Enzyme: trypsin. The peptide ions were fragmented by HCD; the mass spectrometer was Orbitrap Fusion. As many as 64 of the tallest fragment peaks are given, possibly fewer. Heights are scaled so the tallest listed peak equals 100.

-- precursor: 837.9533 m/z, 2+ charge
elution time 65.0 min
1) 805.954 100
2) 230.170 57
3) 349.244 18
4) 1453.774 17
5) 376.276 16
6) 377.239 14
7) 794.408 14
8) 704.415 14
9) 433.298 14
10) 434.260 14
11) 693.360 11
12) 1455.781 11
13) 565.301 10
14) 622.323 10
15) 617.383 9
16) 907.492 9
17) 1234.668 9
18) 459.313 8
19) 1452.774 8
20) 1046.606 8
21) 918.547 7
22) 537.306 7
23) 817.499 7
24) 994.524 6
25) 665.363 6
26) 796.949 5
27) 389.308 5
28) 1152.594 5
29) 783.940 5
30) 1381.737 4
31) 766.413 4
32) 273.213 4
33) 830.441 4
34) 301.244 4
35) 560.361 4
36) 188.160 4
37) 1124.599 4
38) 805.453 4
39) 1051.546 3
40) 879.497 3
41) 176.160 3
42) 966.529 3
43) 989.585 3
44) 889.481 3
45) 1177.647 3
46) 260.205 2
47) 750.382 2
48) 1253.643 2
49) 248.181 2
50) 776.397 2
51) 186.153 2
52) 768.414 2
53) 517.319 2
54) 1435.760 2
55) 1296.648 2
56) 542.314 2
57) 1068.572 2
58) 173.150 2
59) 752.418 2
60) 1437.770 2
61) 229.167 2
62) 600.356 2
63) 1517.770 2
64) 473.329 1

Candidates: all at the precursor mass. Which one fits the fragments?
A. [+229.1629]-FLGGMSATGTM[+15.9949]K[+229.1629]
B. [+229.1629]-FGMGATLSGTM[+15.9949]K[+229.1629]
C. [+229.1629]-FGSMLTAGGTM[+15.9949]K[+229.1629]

B, which is [+229.1629]-FGMGATLSGTM[+15.9949]K[+229.1629].

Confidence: 99%
Assigned peaks: 230.170: cleaved tag; 349.244: a_1; 376.276: y_1; 377.239: b_1; 434.260: b_2; 459.313: y_2-CH4SO; 537.306: a_3; 560.361: y_3-CH4SO; 565.301: b_3; 617.383: y_4-CH4SO; 622.323: b_4; 665.363: a_5; 693.360: b_5; 704.415: y_5-CH4SO; 766.413: a_6; 768.414: y_5; 776.397: b_6-H2O; 794.408: b_6; 805.954: precursor-CH4SO++; 817.499: y_6-CH4SO; 879.497: a_7; 889.481: b_7-H2O; 907.492: b_7; 918.547: y_7-CH4SO; 966.529: a_8; 989.585: y_8-CH4SO; 994.524: b_8; 1046.606: y_9-CH4SO; 1051.546: b_9; 1124.599: a_10; 1152.594: b_10; 1177.647: y_10-CH4SO; 1234.668: y_11-CH4SO